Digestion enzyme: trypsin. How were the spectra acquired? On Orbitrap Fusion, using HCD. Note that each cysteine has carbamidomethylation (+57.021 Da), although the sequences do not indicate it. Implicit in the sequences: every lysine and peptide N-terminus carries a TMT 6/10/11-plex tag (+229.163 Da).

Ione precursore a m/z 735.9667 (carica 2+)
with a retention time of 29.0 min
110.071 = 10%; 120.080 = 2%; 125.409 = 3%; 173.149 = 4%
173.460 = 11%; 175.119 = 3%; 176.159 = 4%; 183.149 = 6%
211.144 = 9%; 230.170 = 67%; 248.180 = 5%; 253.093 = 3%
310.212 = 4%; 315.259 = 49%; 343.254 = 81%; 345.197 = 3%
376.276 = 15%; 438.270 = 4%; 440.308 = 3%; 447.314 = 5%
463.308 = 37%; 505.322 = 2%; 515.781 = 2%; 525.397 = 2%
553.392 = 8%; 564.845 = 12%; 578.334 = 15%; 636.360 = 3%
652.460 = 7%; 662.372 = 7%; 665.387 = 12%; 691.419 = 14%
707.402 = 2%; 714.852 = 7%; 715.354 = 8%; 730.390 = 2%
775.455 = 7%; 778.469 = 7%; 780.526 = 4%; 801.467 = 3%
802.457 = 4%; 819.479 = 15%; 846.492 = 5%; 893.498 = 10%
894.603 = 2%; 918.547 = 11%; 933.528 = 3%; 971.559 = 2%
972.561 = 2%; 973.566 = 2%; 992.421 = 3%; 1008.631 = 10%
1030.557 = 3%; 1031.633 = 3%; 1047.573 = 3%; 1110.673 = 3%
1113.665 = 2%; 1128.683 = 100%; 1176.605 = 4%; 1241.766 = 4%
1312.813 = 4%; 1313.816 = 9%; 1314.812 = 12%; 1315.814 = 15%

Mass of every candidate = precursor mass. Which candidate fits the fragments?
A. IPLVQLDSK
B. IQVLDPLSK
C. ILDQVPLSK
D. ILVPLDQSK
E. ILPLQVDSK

A, i.e. IPLVQLDSK. Matched b and y ion counts: 15 for A, 6 for B, 6 for C, 8 for D and 9 for E.

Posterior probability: 99%
Ions assigned: 183.149: int. PL-CO; 211.144: int. PL; 230.170: intact tag; 310.212: int. PLV; 315.259: a1; 343.254: b1; 376.276: y1; 438.270: int. PLVQ; 440.308: b2; 463.308: y2; 525.397: a3; 553.392: b3; 564.845: y8^2; 578.334: y3; 652.460: b4; 691.419: y4; 780.526: b5; 801.467: y5-H2O; 802.457: y5-NH3; 819.479: y5; 918.547: y6; 1008.631: b7; 1031.633: y7; 1110.673: y8-H2O; 1128.683: y8